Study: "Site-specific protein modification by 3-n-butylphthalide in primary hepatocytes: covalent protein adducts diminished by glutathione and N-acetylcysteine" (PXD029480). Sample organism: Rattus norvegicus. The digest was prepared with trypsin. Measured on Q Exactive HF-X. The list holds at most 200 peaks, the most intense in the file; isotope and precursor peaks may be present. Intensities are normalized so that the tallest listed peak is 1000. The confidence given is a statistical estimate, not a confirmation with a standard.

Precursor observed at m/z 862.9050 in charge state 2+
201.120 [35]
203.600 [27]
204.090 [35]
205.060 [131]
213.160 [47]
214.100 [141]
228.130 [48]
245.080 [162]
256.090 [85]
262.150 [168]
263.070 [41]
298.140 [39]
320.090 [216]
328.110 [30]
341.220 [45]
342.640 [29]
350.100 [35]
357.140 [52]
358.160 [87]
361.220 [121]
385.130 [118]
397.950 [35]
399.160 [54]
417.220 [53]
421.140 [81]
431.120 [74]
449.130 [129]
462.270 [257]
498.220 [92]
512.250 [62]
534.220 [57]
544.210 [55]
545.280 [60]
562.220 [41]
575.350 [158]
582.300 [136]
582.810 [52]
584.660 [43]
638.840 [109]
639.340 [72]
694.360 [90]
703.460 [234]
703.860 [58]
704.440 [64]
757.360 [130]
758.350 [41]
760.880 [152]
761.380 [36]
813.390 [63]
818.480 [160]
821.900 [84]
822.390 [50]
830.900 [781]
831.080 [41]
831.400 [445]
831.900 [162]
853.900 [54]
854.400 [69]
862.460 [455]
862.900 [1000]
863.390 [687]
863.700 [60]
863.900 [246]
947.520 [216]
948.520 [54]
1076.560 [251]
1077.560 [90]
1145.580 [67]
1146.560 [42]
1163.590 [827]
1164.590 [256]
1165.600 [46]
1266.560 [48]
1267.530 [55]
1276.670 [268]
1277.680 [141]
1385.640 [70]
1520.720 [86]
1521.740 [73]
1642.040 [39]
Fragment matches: y(2) 262.150 | internal M[+15.9949]D 263.070 | b(3) 320.090 | internal DEL 358.160 | y(3) 361.220 | a(4) 421.140 | b(4)-H2O 431.120 | b(4) 449.130 | y(4) 462.270 | b(5)-CH4SO 498.220 | a(5) 534.220 | b(5)-H2O 544.210 | b(5) 562.220 | y(5) 575.350 | y(10)²⁺ 582.300 | y(11)²⁺ 638.840 | y(11)²⁺ M+1 639.340 | y(12)-H2O²⁺ 694.360 | y(6) 703.460 | y(13)²⁺ 760.880 | y(13)²⁺ M+1 761.380 | y(7) 818.480 | precursor-H2O²⁺ 853.900 | precursor-NH3²⁺ 854.400 | precursor²⁺ 862.900 | y(8) 947.520 | y(8) M+1 948.520 | y(9) 1076.560 | y(9) M+1 1077.560 | y(10)-H2O 1145.580 | y(10)-NH3 1146.560 | y(10) 1163.590 | y(10) M+1 1164.590 | y(10) M+2 1165.600 | y(11) 1276.670 | y(11) M+1 1277.680 | y(13) 1520.720
Interpretation: GM[+15.9949]DELSEEDKLTVSR
P(correct): 99%
Modifications: oxidation on M2; Molecular formula: C69H117N19O30S; Calculated mass: 1723.7934 Da; Error: +1.2 ppm; Cleavages seen: 12 of 14; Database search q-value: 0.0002; Termini: one end was not made by the enzyme